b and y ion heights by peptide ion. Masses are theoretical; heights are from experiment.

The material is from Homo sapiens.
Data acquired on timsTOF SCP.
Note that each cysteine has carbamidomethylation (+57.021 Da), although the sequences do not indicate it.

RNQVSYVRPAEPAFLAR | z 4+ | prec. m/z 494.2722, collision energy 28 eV
200.109 46 b3^2
253.658 57 y4^2
293.159 63 b5^2
359.240 34 y3
399.210 32 b3
402.224 36 y7^2
498.278 36 b4
502.275 40 b8^2
506.309 100 y4
577.346 40 y5
585.310 43 b5
586.320 61 b10^2
613.854 25 y11^2
650.841 53 b11^2
674.398 28 y6
695.385 84 y12^2
734.886 35 b13^2
738.902 78 y13^2
748.374 27 b6
803.441 16 y7
808.421 8 b14^2
971.531 32 y9

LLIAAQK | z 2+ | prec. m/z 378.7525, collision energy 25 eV
227.175 81 b2
275.171 31 y2
346.208 32 y3
411.297 18 b4
417.246 92 y4
530.330 100 y5
643.414 54 y6

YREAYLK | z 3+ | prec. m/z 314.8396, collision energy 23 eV
260.197 34 y2
320.172 74 b2
342.161 22 b5^2
390.224 100 y6^2
423.260 59 y3
449.214 52 b3
520.251 42 b4
683.315 36 b5

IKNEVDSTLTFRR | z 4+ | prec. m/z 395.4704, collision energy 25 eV
346.714 100 y5^2
356.229 53 b3
397.238 54 y6^2
440.754 62 y7^2
485.272 24 b4
498.267 53 y8^2
547.801 60 y9^2
579.336 33 y4
612.323 45 y10^2
669.344 45 y11^2
692.420 52 y5

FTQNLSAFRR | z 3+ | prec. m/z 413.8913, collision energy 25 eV
318.682 60 y5^2
375.224 51 y6^2
432.246 42 y7^2
491.225 42 b4
496.275 80 y8^2
546.799 100 y9^2
636.358 25 y5
691.341 34 b6
749.442 24 y6
863.485 21 y7

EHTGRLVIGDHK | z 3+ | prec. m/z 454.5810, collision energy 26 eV
267.109 8 b2
284.172 57 y2
456.220 33 y4
469.283 69 y8^2
497.793 66 y9^2
539.786 32 b10^2
548.317 97 y10^2
569.304 54 y5
581.279 64 b5
608.315 70 b11^2
616.847 100 y11^2
781.457 37 y7
793.432 83 b7
906.516 43 b8
1078.564 50 b10

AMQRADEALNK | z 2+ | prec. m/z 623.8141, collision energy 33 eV
374.240 65 y3
445.277 97 y4
487.245 100 b4
558.282 53 b5
574.320 70 y5
673.309 49 b6
802.351 62 b7
873.388 24 b8
986.472 15 b9
1100.515 56 b10

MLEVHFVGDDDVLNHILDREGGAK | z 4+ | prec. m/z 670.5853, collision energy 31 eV
473.243 43 b4
479.769 88 y9^2
548.299 93 y10^2
605.320 70 y11^2
610.302 72 b5
661.862 77 y12^2
679.308 7 b12^2
845.448 100 y8
861.401 82 b15^2
883.937 79 y16^2
912.448 50 y17^2
961.982 74 y18^2
1035.516 62 y19^2

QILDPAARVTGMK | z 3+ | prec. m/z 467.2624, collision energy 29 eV
242.150 17 b2
278.153 19 y2
355.234 3 b3
417.237 29 y8^2
433.248 21 b8^2
436.222 32 y4
465.763 100 y9^2
523.277 44 y10^2
561.817 16 b11^2
579.819 14 y11^2
636.361 16 y12^2
691.392 13 y6
762.429 12 y7
833.466 17 y8
930.519 9 y9